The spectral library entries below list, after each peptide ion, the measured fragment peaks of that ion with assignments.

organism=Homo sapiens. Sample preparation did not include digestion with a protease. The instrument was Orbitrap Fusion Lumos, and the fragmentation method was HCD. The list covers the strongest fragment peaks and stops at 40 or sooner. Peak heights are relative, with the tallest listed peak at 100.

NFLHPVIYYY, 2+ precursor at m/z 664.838
110.071 ... 10 [H immonium]
120.081 ... 29 [F immonium]
127.087 ... 5
129.102 ... 19
132.102 ... 6
136.076 ... 100 [Y immonium]
143.081 ... 7
143.118 ... 5
150.563 ... 5
150.573 ... 12
150.585 ... 7
155.081 ... 6
165.055 ... 13
166.053 ... 15
171.076 ... 8
182.081 ... 21 [y1]
184.073 ... 5
202.107 ... 6
213.086 ... 6
226.118 ... 8
234.123 ... 5 [a2]
251.102 ... 7
262.119 ... 5 [b2]
267.149 ... 10
277.085 ... 5
283.238 ... 25
284.683 ... 7
299.138 ... 16
336.256 ... 33
345.144 ... 18 [y2]
369.141 ... 5
512.261 ... 24 [b4]
708.384 ... 15 [b6]
793.470 ... 5 [a7]
821.469 ... 38 [b7]
910.452 ... 5
956.531 ... 9 [a8]
984.531 ... 34 [b8]
1119.607 ... 5
1147.594 ... 6 [b9]
Confidence in the match: 99%